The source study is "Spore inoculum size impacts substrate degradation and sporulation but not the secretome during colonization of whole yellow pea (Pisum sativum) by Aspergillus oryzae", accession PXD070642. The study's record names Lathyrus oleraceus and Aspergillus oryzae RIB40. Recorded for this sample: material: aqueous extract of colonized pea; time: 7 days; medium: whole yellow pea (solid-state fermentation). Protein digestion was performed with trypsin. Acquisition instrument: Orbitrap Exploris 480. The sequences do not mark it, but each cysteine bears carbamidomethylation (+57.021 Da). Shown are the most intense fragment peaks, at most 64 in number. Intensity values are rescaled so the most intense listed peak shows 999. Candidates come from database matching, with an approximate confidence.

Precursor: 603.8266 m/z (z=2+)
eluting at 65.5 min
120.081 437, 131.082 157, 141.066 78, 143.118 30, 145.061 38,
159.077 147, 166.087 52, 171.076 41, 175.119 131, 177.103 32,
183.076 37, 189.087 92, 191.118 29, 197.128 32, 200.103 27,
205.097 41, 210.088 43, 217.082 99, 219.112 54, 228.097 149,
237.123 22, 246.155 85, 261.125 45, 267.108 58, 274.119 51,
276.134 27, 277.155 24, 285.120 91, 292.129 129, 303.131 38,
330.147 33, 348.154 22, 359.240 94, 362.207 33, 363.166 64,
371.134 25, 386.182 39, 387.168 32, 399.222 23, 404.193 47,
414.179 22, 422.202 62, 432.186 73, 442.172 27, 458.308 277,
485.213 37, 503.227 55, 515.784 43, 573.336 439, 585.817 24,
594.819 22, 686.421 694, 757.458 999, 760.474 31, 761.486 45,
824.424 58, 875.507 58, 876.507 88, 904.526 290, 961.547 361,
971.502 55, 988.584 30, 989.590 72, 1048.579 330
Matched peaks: 120.08 imm F, 131.08 a(2), 141.07 b(2)-H2O, 145.06 internal SG, 159.08 b(2), 171.08 internal TS-H2O, 175.12 y(1), 177.10 internal GF-CO, 189.09 internal TS, 191.12 internal FA-CO, 205.10 internal GF, 219.11 internal FA, 228.10 b(3)-H2O, 246.16 y(2), 274.12 internal SGF-H2O, 276.13 internal GFA, 285.12 b(4)-H2O, 292.13 internal SGF, 303.13 b(4), 359.24 y(3), 363.17 internal SGFA, 399.22 internal ALDV, 432.19 b(5)-H2O, 458.31 y(4), 503.23 b(6)-H2O, 515.78 y(10)-H2O²⁺, 573.34 y(5), 594.82 parent-H2O²⁺, 686.42 y(6), 757.46 y(7), 904.53 y(8), 961.55 y(9), 1048.58 y(10)
Proposed peptides:
  GTSGFALDVLAR	0.99
Mods: none
Chemical formula: C53H87N15O17
Calculated monoisotopic mass: 1205.6404 Da
Matched intensity: 81%
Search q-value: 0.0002
Species: Aspergillus oryzae
Residues the ladder does not order: G1-T2